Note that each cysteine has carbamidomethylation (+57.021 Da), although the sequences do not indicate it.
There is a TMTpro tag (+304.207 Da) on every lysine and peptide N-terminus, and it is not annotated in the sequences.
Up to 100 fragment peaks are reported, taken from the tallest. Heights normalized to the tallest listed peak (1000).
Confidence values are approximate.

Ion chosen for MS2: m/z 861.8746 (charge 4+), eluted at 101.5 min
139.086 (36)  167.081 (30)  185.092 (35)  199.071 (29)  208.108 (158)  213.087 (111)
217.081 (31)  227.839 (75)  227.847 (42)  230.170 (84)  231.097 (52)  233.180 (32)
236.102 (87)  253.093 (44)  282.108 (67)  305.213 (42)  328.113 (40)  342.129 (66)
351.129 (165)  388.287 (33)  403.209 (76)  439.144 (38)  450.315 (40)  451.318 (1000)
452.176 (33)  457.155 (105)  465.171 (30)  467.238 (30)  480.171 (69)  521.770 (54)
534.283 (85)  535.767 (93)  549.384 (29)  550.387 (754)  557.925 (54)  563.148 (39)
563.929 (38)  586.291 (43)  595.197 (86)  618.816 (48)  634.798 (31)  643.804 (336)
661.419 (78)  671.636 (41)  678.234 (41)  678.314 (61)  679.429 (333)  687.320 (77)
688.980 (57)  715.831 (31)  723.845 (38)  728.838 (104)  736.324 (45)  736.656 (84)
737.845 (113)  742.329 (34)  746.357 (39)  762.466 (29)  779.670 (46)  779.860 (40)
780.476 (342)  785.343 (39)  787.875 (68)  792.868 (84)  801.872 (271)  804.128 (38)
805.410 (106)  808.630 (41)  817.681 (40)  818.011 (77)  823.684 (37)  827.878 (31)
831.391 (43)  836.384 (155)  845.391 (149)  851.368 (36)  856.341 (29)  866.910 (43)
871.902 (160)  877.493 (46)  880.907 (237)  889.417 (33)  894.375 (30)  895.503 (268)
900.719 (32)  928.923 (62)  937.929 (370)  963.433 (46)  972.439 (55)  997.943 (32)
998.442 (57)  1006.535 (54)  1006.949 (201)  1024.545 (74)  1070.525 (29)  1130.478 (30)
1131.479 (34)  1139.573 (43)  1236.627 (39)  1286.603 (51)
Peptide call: NDRDQHTDSTQSANS(ph)S(ph)PDEDTEVK (prob. 40%); alternatively NDRDQHTDSTQS(ph)ANSS(ph)PDEDTEVK (prob. 30%); alternatively NDRDQHTDS(ph)TQSANSS(ph)PDEDTEVK (prob. 15%); alternatively NDRDQHTDST(ph)QSANSS(ph)PDEDTEVK (prob. 10%)
Protein match: Histone-lysine N-methyltransferase 2A (KMT2A, Q03164)
Observed mass: 3443.469 Da
Annotation under the best match: [(451.318, "y1"), (550.387, "y2"), (679.429, "y3"), (780.476, "y4"), (895.503, "y5"), (1024.545, "y6"), (1139.573, "y7"), (1236.627, "y8"), (618.816, "y8++"), (534.283, "b2"), (805.410, "b4"), (403.209, "b4++"), (467.238, "b5++"), (1070.525, "b6"), (535.767, "b6++"), (586.291, "b7++"), (1286.603, "b8"), (643.804, "b8++"), (687.320, "b9++"), (737.845, "b10++"), (801.872, "b11++"), (845.391, "b12++"), (563.929, "b12+++"), (880.907, "b13++"), (937.929, "b14++"), (661.419, "y3-H2O"), (762.466, "y4-H2O"), (877.493, "y5-H2O"), (1006.535, "y6-H2O"), (634.798, "b8-H2O++"), (678.314, "b9-H2O++"), (728.838, "b10-H2O++"), (792.868, "b11-H2O++"), (836.384, "b12-H2O++"), (871.902, "b13-H2O++"), (928.923, "b14-H2O++"), (972.439, "b15-H3PO4++"), (185.092, "internal PD-CO"), (199.071, "internal TD-H2O"), (213.087, "internal PD"), (217.081, "internal TD"), (231.097, "internal TE"), (342.129, "internal PDE"), (457.155, "internal PDED"), (305.213, "cleaved tag")]

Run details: The sample is from Homo sapiens. Conditions of this sample: method: TMTpro 18-plex, Orbitrap HCD MS2. The enzyme used for digestion was trypsin. Dissociation method: HCD.